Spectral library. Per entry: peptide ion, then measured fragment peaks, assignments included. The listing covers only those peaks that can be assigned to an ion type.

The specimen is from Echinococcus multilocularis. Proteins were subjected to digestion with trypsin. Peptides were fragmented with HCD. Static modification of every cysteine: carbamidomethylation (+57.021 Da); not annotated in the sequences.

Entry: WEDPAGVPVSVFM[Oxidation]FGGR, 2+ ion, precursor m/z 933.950
159.091[25] imm. W
175.119[18] y1
226.118[28] int PAG
262.118[6] int FGG
284.124[6] int DPA
325.188[25] int PAGV
341.145[16] int DPAG
431.154[9] b3
436.232[5] y4
656.270[5] b6
730.331[5] y6
755.332[18] b7
916.435[6] y8
1048.557[100] y10-CH4SO
1094.538[5] y10-H2O
1095.536[7] y10-NH3
1112.555[65] y10
1268.631[5] y12
Confidence: 99%

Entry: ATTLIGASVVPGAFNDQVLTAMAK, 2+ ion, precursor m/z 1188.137
215.140[10] int TL
226.119[8] int PGA
256.129[45] b3-H2O
274.141[14] b3
325.187[9] int VPGA
341.218[10] int QVL
349.191[9] y3
359.229[12] a4
369.213[50] b4-H2O
387.224[38] b4
420.227[10] y4
472.316[7] a5
482.298[17] b5-H2O
500.309[16] b5
521.277[14] y5
539.321[10] b6-H2O
557.328[10] b6
610.355[19] b7-H2O
628.368[14] b7
634.360[16] y6
697.388[23] b8-H2O
733.435[9] y7
796.453[14] b9-H2O
861.488[17] y8
1090.551[7] y10
1462.735[100] y14
1561.800[22] y15
Confidence: 99%

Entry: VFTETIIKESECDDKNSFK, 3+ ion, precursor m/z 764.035
187.144[58] int TI-CO
215.140[19] int TI
217.082[4] int ES
219.149[100] a2
221.129[7] int FT-CO
242.185[9] int IK
247.144[37] b2
249.124[9] int FT
294.180[7] y2
314.134[21] int TET-H2O
326.172[6] int ETI-H2O
330.184[8] b3-H2O
332.145[20] int TET
344.181[6] int ETI
348.193[8] b3
381.213[11] y3
445.230[11] int TETI
495.258[12] y4
623.351[16] y5
738.382[13] y6
743.829[18] y12^2+
800.369[20] y13^2+
853.405[10] y7
856.910[9] y14^2+
898.429[6] b15^2+
907.433[19] y15^2+
962.947[6] y16-H2O^2+
971.962[10] y16^2+
1013.450[18] y8
1013.973[6] y17-NH3^2+
1022.482[31] y17^2+
1087.008[4] y18-H2O^2+
1087.495[5] y18-NH3^2+
1096.008[6] y18^2+
1142.477[6] y9
1212.475[4] y10-NH3
1229.506[19] y10
1340.529[7] y11-H2O
1358.555[20] y11
1486.642[17] y12
1599.716[8] y13
Confidence: 99%

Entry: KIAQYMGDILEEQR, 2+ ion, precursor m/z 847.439
136.076[96] imm. Y
175.119[78] y1
242.186[24] b2
303.177[53] y2
363.166[29] int AQY
561.263[26] y4
787.433[58] y6
902.458[22] y7
907.441[40] b8
959.478[90] y8
1090.519[100] y9
1253.582[80] y10
1381.637[29] y11
1452.681[87] y12
Confidence: 90%

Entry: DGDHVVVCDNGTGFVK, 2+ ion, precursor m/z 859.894
120.081[32] imm. F
129.103[33] y1-H2O
130.087[19] y1-NH3
147.113[36] y1
216.098[33] int GTG
246.182[17] y2
310.115[16] int GDH
397.147[47] a4
425.142[100] b4
450.273[20] y4
496.215[48] a5
524.211[77] b5
608.338[13] y6
623.277[46] b6
997.437[41] y9
1096.502[36] y10
1195.578[64] y11
1294.643[18] y12
Confidence: 99%